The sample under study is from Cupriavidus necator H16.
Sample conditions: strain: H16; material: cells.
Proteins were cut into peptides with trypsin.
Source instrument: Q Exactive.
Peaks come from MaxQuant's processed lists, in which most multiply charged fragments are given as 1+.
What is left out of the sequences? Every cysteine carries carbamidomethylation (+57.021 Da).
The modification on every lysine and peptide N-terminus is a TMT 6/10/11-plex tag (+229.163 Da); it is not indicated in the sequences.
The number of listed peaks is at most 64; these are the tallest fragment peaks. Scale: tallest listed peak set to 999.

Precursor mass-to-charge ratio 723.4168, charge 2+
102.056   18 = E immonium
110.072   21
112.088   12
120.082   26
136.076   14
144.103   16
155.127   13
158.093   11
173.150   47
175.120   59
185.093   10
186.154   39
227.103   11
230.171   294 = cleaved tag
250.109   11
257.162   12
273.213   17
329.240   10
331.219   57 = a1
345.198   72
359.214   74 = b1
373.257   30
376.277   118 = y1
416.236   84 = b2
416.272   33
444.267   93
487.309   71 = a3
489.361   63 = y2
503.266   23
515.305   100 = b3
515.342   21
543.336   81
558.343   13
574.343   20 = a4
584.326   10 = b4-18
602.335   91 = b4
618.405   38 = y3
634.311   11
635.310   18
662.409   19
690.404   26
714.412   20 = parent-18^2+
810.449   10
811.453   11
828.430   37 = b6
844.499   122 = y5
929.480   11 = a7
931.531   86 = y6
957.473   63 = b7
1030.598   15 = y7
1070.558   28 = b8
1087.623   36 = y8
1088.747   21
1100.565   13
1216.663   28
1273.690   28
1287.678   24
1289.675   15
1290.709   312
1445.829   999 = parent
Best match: EGVSPEELK
Reliability: 0.99
Calculated monoisotopic mass: 1444.8179 Da | Error: +0.8 ppm | Bond coverage: 7 of 8 | Taxon: Cupriavidus necator | Precursor neutral mass: 1444.819 Da